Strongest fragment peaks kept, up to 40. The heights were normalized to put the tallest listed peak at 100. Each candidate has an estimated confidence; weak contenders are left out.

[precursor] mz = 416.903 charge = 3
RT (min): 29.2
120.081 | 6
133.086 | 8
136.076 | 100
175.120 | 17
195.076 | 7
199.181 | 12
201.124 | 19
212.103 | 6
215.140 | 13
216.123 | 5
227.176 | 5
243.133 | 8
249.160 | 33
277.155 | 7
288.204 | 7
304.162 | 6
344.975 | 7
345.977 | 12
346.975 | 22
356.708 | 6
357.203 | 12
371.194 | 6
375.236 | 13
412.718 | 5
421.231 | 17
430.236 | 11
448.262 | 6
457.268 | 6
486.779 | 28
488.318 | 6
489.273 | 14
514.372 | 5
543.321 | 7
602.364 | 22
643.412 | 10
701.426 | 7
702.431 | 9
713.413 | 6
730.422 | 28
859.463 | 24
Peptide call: YLLEQLK(+57.02)ER - fair, 75%; something unlisted - speculative, 25%
Measured neutral mass: 1247.687 Da
Annotated peaks: imm(Y) = 136.076 | y1 = 175.120 | internal LL-28 = 199.181 | internal LE-28 = 215.140 | internal LL = 227.176 | internal LE = 243.133 | a2 = 249.160 | b2 = 277.155 | y2 = 304.162 | y5-18^2+ = 356.708 | y5-17^2+ = 357.203 | internal LEQ = 371.194 | y6-18^2+ = 421.231 | y6^2+ = 430.236 | y7^2+ = 486.779 | y8^2+ = 543.321 | y4 = 602.364 | y5 = 730.422 | y6 = 859.463

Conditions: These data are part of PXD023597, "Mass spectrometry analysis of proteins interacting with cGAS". Taxonomy: Homo sapiens. Recorded for this sample: strain: HEK293A; material: cell lysate immunoprecipitate; extract: S-protein agarose pull-down, SDS-PAGE gel slices, trypsin digest. The protein sample was treated with trypsin for digestion. The peptide ions were fragmented by HCD; the mass spectrometer was LTQ Orbitrap Elite.